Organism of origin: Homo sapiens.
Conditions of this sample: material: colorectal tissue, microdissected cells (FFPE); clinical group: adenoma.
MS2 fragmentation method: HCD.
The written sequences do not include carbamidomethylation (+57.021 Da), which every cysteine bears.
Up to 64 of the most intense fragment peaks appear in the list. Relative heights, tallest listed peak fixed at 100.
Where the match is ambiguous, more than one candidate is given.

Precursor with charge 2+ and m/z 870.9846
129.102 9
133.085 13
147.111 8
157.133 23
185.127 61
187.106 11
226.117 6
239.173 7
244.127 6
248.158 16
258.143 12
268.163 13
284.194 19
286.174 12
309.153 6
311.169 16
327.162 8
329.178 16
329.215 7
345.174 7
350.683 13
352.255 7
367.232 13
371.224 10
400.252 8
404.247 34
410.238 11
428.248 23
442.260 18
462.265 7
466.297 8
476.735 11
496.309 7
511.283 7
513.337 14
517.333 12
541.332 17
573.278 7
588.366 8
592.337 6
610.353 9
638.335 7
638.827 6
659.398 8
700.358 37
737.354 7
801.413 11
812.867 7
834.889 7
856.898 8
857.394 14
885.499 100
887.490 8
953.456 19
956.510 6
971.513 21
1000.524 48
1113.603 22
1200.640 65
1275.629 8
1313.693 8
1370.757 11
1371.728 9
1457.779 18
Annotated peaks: 147.111 [y1 +K] | 248.158 [y2 +T] | 404.247 [y4 +GV] | 517.333 [y5 +I] | 588.366 [y6 +A] | 659.398 [y7 +A] | 885.499 [y9 +PE] | 1000.524 [y10 +D] | 1113.603 [y11 +L] | 1200.640 [y12 +S] | 1370.757 [y14 +GI] | 1457.779 [y15 +S] | 185.127 [b2 +AL] | 284.194 [b3 +V] | 371.224 [b4 +S] | 428.248 [b5 +G] | 541.332 [b6 +I] | 129.102 [y1-H2O] | 329.215 [y3-H2O] | 410.238 [b5-H2O] | 610.353 [b7-H2O] | 157.133 [a2] | 400.252 [a5] | 513.337 [a6] | 187.106 [VS internal] | 226.117 [VSG-H2O internal] | 244.127 [VSG internal] | 258.143 [SGI internal] | 345.174 [SGIS internal]
Interpretation: ALVSGISLDPEAAIGVTK - near certain, 99%
Mods: none; Chemical formula: C77H133N19O26; Monoisotopic mass: 1739.9669 Da; Precursor error: -7.0 ppm; Backbone bonds with an ion: 14 of 17; Protein: Syntaxin-16 (STX16, O14662); Location: 55-72; Precursor neutral mass: 1739.955 Da